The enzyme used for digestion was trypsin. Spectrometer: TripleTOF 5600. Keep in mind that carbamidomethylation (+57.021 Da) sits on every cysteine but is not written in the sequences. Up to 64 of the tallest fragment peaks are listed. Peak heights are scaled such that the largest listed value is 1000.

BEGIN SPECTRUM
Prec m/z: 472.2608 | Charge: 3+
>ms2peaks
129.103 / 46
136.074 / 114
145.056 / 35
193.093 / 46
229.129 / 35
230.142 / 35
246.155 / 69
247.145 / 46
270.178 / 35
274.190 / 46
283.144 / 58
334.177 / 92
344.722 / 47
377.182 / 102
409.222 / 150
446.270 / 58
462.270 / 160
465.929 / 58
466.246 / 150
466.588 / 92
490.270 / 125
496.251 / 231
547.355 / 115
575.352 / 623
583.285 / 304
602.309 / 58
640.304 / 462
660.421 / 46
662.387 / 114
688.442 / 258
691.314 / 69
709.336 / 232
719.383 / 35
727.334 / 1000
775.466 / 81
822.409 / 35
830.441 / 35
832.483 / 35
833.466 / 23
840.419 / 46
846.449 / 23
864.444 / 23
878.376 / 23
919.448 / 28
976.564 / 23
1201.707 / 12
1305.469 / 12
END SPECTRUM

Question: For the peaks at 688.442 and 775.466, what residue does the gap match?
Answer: The distance between the peaks is 87.024, which fits the residue mass of serine (S), 87.032.

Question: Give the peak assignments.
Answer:
727.33: y7
575.35: b5
640.30: y6
583.29: y5
688.44: b6
496.25: y4
462.27: b4
409.22: y3
547.36: a5
136.07: imm Y
334.18: GYL internal
466.59: precursor-NH3 3+
775.47: b7
246.16: y2
344.72: b6 2+
840.42: y8
229.13: y2-NH3
822.41: y8-H2O
832.48: b8

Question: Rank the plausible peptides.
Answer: LKGYLISGSSYAR (0.99)

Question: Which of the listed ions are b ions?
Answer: b4, b5, b6, b7 and b8.

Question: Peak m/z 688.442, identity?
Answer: The identity of the m/z 688.442 peak is b6: the first 6 residues (LKGYLI), charge 1+.